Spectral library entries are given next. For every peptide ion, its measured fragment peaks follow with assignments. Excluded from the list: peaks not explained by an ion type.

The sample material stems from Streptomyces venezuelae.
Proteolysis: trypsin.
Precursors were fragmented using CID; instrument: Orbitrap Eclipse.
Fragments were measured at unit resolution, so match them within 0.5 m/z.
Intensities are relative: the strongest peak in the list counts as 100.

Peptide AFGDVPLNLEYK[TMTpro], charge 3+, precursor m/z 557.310
307.83 26 y2^2+
372.23 3 y3^2+
391.22 2 b4
428.98 5 y4^2+
451.38 36 y1
452.37 5 y1 M+1
462.30 3 a5
464.28 4 b9^2+
472.27 2 b5-H2O
486.00 4 y5^2+
490.32 52 b5
491.28 15 b5 M+1
529.03 27 b10^2+
591.13 100 y7^2+
610.64 22 b11^2+
614.46 38 y2
615.46 10 y2 M+1
640.63 3 y8^2+
700.47 3 b7
726.70 10 y10^2+
743.48 5 y3
814.44 6 b8
815.43 3 b8 M+1
927.56 3 b9
928.57 2 b9 M+1
1056.64 15 b10
1057.63 10 b10 M+1
Conf.: almost certain, 99%

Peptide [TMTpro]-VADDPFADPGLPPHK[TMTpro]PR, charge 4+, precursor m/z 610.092
401.82 49 b5^2+
435.02 68 y9^3+
475.36 27 b2
510.77 18 b7^2+
518.46 37 y6^2+
559.49 2 b8-H2O^2+
568.45 5 b8^2+
574.94 6 y7^2+
578.45 27 y13^3+
590.39 3 b3
603.51 8 y8^2+
645.36 3 b10^2+
652.06 100 y9^2+
702.04 5 b11^2+
705.44 30 b4
706.43 4 b4 M+1
709.57 52 y10^2+
745.13 41 y11^2+
802.53 4 b5
818.74 6 y12^2+
867.14 2 y13^2+
949.50 3 b6
1020.65 4 b7
1135.66 15 b8
1136.68 4 b8 M+1
Conf.: almost certain, 99%

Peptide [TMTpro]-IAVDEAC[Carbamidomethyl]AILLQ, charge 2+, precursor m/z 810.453
260.21 10 y2
373.27 26 y3
624.40 100 b9^2+
717.46 5 y6
1063.61 5 b7
1134.63 12 b8
1247.76 86 b9
1360.83 57 b10
1473.90 11 b11
Conf.: almost certain, 99%